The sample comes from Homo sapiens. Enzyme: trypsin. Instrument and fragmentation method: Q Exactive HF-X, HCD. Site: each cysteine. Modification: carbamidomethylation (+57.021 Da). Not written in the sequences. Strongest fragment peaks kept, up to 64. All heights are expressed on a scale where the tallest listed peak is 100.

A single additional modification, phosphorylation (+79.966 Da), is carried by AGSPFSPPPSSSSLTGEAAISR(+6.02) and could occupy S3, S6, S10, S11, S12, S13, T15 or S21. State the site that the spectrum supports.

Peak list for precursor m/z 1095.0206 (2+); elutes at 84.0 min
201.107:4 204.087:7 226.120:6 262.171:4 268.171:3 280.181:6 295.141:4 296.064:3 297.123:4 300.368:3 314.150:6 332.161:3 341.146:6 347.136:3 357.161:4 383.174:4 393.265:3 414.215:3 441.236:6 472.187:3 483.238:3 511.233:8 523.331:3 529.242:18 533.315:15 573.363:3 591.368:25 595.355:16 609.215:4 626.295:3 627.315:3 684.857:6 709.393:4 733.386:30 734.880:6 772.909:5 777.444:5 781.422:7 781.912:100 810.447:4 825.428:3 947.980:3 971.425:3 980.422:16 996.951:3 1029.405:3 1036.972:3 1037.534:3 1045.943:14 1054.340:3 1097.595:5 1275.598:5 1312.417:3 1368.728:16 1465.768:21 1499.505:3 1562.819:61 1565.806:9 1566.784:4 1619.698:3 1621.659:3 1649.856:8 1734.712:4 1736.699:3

The modification sits at S3, so the peptide is AGS(+79.97)PFSPPPSSSSLTGEAAISR(+6.02). Fits S3, not S6: b(3) at 296.064, y(17) 2+ at 825.428 and y(17) at 1649.856. Judged by y(15) 2+ at 733.386, y(16) 2+ at 781.912 and y(16) at 1562.819, the fit is to S3 and not to S10. Looking at y(15) 2+ at 733.386, y(16) 2+ at 781.912 and y(16) at 1562.819, the match is with S3, not with S11.

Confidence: very strong, 99%
Peak labels: y(16) 2+ 781.912, y(16) 1562.819, y(15) 2+ 733.386, y(15) 1465.768, b(6)-H3PO4 529.242, y(14) 1368.728, y(17) 1649.856, internal-PFS-H2O 314.150, y(14) 2+ 684.857, y(16)-H2O 2+ 772.909, y(11) 1097.595, y(8) 810.447, b(4)-H3PO4 295.141, y(7) 709.393, b(6)-H2O 609.215, y(17) 2+ 825.428, y(2) 268.171, y(5) 523.331, b(7)-H3PO4 626.295, internal-PFS 332.161, b(3) 296.064